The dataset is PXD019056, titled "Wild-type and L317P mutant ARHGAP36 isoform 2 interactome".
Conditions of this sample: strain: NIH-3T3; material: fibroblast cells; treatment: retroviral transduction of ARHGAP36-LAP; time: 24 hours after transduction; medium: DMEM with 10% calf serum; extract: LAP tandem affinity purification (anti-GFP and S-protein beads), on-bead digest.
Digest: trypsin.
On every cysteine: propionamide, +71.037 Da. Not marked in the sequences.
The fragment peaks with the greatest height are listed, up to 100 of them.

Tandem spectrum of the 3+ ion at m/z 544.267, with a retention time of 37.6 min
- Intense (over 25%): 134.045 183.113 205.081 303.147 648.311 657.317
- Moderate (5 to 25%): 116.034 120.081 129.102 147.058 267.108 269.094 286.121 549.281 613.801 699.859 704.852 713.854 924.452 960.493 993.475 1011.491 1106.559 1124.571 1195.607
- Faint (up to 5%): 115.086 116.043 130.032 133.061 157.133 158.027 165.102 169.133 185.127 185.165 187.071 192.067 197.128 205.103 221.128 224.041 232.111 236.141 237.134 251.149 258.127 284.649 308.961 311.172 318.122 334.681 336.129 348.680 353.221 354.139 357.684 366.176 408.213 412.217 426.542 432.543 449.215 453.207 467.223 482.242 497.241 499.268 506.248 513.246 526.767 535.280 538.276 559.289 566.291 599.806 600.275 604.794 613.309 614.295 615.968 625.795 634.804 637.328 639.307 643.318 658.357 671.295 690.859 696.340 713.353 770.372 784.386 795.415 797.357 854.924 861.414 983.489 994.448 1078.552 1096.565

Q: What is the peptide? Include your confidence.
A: CKPVNTFVHESLAD
Confidence in the match: high, 99%

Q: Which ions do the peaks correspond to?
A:
134.045	y1+
205.081	y2+
671.295	y6+
770.372	y7+
303.147	b2+
499.268	b4+
613.309	b5+
357.684	b6++
960.493	b8+
549.281	b9++
613.801	b10++
657.317	b11++
713.854	b12++
116.034	y1-H2O+
187.071	y2-H2O+
286.121	b2-NH3+
482.242	b4-NH3+
696.340	b6-H2O+
348.680	b6-H2O++
604.794	b10-H2O++
648.311	b11-H2O++
704.852	b12-H2O++
147.058	a1+
157.133	internal-LA-CO
169.133	internal-PV-CO
185.127	internal-LA
197.128	internal-PV
237.134	internal-VH
267.108	internal-HE
311.172	internal-PVN
336.129	internal-HES-H2O
354.139	internal-HES
366.176	internal-VHE
412.217	internal-PVNT
453.207	internal-VHES
467.223	internal-HESL
513.246	internal-FVHE
559.289	internal-PVNTF
658.357	internal-PVNTFV
120.081	immonium F

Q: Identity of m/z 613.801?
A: What appears at m/z 613.801 is b10++, namely the first 10 residues (CKPVNTFVHE), charge 2+.